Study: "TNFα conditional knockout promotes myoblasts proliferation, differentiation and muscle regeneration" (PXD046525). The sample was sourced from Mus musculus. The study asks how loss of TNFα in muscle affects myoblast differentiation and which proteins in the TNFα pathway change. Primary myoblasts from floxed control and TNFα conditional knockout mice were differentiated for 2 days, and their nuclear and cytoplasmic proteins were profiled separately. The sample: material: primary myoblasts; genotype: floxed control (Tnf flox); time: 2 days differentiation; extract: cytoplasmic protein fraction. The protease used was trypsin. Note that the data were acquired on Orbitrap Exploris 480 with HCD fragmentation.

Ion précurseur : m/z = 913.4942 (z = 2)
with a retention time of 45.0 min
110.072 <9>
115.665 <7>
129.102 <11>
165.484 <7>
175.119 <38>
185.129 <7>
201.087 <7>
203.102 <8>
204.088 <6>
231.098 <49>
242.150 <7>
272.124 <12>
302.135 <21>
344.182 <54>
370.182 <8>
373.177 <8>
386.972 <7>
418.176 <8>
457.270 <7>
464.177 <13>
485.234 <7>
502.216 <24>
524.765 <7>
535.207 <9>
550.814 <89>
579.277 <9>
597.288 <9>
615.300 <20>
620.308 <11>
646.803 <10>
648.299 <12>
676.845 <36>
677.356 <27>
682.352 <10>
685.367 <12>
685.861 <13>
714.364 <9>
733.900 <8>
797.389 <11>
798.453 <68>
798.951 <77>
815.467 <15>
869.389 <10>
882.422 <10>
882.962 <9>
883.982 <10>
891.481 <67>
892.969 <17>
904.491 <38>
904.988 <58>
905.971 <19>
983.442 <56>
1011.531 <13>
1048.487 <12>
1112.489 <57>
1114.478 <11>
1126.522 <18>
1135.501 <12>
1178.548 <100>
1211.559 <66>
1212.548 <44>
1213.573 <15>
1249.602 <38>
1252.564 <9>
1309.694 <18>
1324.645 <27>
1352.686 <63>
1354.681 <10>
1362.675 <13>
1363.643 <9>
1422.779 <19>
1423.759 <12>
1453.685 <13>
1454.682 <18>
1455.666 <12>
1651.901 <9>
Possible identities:
  TELLPGDRENLAIQTR (99%)
Mods: none | Molecular formula: C77H132N24O27 | Error: +2.4 ppm | Share of listed intensity explained: 39% | Source protein: Insulin-like growth factor-binding protein 7 (Igfbp7, Q61581) | Residues: 205-220
Ions assigned: 175.119 -> y1, 203.102 -> a2, 231.098 -> b2, 344.182 -> b3, 457.270 -> b4, 550.814 -> y9^2, 676.845 -> y12-NH3^2, 685.367 -> y12^2, 798.453 -> y14^2, 798.951 -> y14^2+i, 815.467 -> y7, 904.491 -> prec-H2O^2, 904.988 -> prec-NH3^2, 1011.531 -> b9, 1309.694 -> b12, 1352.686 -> y12-NH3, 1422.779 -> b13, 1651.901 -> b15
Likely interfering peptide: GGDYALAPGSQSSEMSLR [z=2] - 464.177 -> b5, 648.299 -> b7, 1178.548 -> y11, 1362.675 -> y13